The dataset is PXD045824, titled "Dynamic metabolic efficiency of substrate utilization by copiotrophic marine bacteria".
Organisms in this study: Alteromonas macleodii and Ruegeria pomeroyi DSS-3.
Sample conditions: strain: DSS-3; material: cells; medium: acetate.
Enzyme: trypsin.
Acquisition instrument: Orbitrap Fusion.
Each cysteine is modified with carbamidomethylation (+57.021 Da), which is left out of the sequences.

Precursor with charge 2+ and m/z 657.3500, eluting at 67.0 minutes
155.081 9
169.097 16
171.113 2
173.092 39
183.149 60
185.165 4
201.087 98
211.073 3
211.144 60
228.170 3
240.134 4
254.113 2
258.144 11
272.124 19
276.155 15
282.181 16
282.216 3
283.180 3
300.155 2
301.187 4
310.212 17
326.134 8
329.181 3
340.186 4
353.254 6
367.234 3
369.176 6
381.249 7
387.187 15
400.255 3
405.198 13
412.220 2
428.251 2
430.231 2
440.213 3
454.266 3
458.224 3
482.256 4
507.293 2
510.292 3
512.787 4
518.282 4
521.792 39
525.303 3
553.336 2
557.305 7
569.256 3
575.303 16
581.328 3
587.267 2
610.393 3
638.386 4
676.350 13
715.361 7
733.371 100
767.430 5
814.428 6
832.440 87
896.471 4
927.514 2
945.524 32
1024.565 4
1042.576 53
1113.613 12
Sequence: AEAPLVGTGIEEK
P(correct): 0.99
Elemental formula: C57H96N14O21; Theoretical neutral mass: 1312.6874 Da; Precursor error: -1.5 ppm; Explained intensity: 90%; Cleavages seen: 10 of 12; Protein match: DNA-directed RNA polymerase subunit beta (rpoB, Q5LMQ5); Position in protein: 715-727; Species: Ruegeria pomeroyi; Observed mass: 1312.685 Da; Residues the ladder does not order: A1-E2, E12-K13
Fragment annotation:
155.081 9 unknown
169.097 16 internal-AP
171.113 2 internal-GI
173.092 39 a2
183.149 60 internal-PL-CO
185.165 4 unknown
201.087 98 b2
211.073 3 unknown
211.144 60 internal-PL
228.170 3 unknown
240.134 4 unknown
254.113 2 b3-H2O
258.144 11 y2-H2O
272.124 19 b3
276.155 15 y2
282.181 16 internal-APL
282.216 3 unknown
283.180 3 unknown
300.155 2 internal-GIE
301.187 4 unknown
310.212 17 internal-PLV
326.134 8 unknown
329.181 3 internal-GTGI
340.186 4 unknown
353.254 6 unknown
367.234 3 internal-PLVG
369.176 6 b4
381.249 7 internal-APLV
387.187 15 y3-H2O
400.255 3 unknown
405.198 13 y3
412.220 2 unknown
428.251 2 unknown
430.231 2 unknown
440.213 3 unknown
454.266 3 a5
458.224 3 unknown
482.256 4 b5
507.293 2 unknown
510.292 3 unknown
512.787 4 y10-H2O²⁺
518.282 4 y4
521.792 39 y10²⁺
525.303 3 internal-PLVGTG
553.336 2 a6
557.305 7 y11²⁺
569.256 3 unknown
575.303 16 y5
581.328 3 b6
587.267 2 unknown
610.393 3 unknown
638.386 4 unknown
676.350 13 y6
715.361 7 y7-H2O
733.371 100 y7
767.430 5 unknown
814.428 6 y8-H2O
832.440 87 y8
896.471 4 unknown
927.514 2 y9-H2O
945.524 32 y9
1024.565 4 y10-H2O
1042.576 53 y10
1113.613 12 y11